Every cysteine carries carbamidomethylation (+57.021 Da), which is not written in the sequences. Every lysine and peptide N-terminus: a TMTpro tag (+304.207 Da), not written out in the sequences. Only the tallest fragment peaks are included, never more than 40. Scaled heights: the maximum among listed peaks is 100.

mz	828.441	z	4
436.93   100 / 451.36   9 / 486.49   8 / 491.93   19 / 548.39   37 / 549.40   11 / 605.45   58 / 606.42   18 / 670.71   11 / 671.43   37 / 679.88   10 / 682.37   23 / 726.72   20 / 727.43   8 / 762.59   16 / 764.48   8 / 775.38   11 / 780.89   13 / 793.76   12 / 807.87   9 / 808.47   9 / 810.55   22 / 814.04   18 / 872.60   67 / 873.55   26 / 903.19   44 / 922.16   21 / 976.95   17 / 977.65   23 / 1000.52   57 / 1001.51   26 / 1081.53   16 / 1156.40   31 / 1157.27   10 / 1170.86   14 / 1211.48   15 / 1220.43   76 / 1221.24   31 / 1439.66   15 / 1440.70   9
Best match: SYLSSSAPSSSPAGLDGSQQGAVPGLGPK
Conf.: 0.90
Chemical formula: C131[13C]14H234N34[15N]4O49 | Matched intensity: 60% | Bond coverage: 9 of 28 | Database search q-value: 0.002 | Protein match: LIM domain-containing protein 1 (LIMD1, Q9UGP4) | Organism: Homo sapiens | Precursor neutral mass: 3309.735 Da | Order taken from the database: S1-A7, P8-S11, P12-L15, D16-A22, G25-L26
Matched peaks:
436.93: y6++
1220.43: b23++
872.60: y6+
605.45: y3+
1000.52: b7+
548.39: y2+
1156.40: y22++
873.55: y6+ isotope
1001.51: b7+ isotope
606.42: y3+ isotope
976.95: y18++
1170.86: b22++
549.40: y2+ isotope
775.38: y5+
679.88: b11++
451.36: y1+
807.87: y14++
727.43: a4+
486.49: y7++

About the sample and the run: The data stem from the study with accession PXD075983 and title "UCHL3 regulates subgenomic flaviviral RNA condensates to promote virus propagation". The specimen is from Homo sapiens. Digestion of the proteins employed trypsin. MS2 spectra: CID, acquired on Q Exactive HF. Expect fragment mass errors of up to 0.5 m/z.